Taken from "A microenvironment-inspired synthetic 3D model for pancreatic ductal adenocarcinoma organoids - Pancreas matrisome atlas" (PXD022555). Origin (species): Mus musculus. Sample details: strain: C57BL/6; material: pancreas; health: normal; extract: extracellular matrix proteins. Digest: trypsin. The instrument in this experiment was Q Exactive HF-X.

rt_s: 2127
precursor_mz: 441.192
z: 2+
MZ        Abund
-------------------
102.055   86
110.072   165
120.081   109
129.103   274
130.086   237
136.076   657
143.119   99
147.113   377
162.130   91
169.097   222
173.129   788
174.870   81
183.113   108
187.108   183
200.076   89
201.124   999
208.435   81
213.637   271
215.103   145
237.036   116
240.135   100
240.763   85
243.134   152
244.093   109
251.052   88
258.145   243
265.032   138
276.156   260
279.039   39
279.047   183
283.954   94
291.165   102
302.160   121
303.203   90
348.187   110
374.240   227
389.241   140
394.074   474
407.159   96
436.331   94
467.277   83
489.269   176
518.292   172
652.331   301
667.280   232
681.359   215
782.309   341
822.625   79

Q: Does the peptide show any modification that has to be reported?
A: Yes - methylthio (MMTS) blocking on C3.

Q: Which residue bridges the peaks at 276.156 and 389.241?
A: They sit 113.085 apart, and that matches leucine or isoleucine (L/I) (residue mass 113.084).

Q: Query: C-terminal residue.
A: Lysine [K].

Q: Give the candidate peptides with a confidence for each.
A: VDC[Methylthio]EIEK, almost certain

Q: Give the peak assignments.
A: [(394.074, "internal DC[Methylthio]E"), (147.113, "y(1)+"), (782.309, "y(6)+"), (129.103, "y(1)-H2O+"), (276.156, "y(2)+"), (258.145, "y(2)-H2O+"), (130.086, "y(1)-NH3+"), (667.280, "y(5)+"), (187.108, "a(2)+"), (215.103, "b(2)+"), (389.241, "y(3)+"), (102.055, "immonium E")]
Likely co-fragmented peptide: SLYGLGGSK/2 at m/z 441.24, with b(2)+ 201.124, y(3)+ 291.165, y(4)+ 348.187, y(6)+ 518.292, y(7)+ 681.359